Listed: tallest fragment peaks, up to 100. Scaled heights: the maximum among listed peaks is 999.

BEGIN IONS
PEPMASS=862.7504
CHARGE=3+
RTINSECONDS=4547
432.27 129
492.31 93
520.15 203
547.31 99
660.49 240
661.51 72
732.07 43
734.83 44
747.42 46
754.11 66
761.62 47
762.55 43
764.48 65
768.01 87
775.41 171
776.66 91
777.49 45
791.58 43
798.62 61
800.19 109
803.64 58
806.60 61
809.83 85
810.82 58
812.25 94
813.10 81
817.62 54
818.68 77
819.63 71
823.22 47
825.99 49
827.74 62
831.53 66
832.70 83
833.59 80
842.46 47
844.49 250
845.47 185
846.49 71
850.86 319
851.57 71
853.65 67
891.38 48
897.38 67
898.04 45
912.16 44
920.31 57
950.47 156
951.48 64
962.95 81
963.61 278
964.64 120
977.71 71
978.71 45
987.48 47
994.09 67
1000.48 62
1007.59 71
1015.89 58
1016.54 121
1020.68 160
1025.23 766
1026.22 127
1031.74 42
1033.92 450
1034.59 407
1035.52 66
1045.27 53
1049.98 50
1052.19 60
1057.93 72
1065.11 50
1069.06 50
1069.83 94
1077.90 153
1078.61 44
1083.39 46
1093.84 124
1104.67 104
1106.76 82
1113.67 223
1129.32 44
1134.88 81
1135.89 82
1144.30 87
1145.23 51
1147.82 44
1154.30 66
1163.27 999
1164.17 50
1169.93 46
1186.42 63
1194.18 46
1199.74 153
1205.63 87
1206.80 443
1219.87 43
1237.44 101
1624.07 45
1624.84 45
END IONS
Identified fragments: 432.27 -> y(4) | 547.31 -> y(5) | 660.49 -> y(6) | 775.41 -> y(7) | 963.61 -> y(9) | 1034.59 -> y(10) | 732.07 -> y(14) 2+ | 912.16 -> y(17) 2+ | 1033.92 -> y(19) 2+ | 1144.30 -> y(21) 2+ | 520.15 -> b(5) | 764.48 -> b(7) | 950.47 -> b(8) | 1237.44 -> b(11) | 812.25 -> b(15) 2+ | 1020.68 -> b(19) 2+ | 1077.90 -> b(20) 2+ | 1113.67 -> b(21) 2+ | 1163.27 -> b(22) 2+ | 1206.80 -> b(23) 2+ | 844.49 -> y(8)-H2O | 1016.54 -> y(10)-H2O | 1025.23 -> y(19)-H2O 2+ | 1199.74 -> y(22)-H2O 2+ | 768.01 -> b(14)-H2O 2+ | 1104.67 -> b(21)-H2O 2+ | 492.31 -> a(5) | 661.51 -> y(6) 13C | 951.48 -> b(8) 13C | 964.64 -> y(9) 13C | 1035.52 -> y(10) 13C
Suggested sequence: GLEGYPFWSSISDIATSDLDAVSR (99%)
Mods: none
Formula: C115H172N28O40
Calculated mass: 2585.2286 Da
Precursor mass error: +0.3 ppm
Intensity explained: 58%
Backbone bonds with an ion: 15 of 23
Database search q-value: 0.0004
Measured neutral mass: 2585.229 Da

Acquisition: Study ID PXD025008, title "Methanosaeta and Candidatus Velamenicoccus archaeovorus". Sample details: run type: fraction series; organism: Methanosaeta and Candidatus Velamenicoccus archaeovorus (enrichment culture); material: cells; medium: methanogenic medium with limonene as carbon source; fraction: gel slice 10. Enzyme used for proteolysis: trypsin. How were the spectra acquired? On LTQ Orbitrap Velos, using CID. The fragment scans are low resolution (about ±0.5 m/z).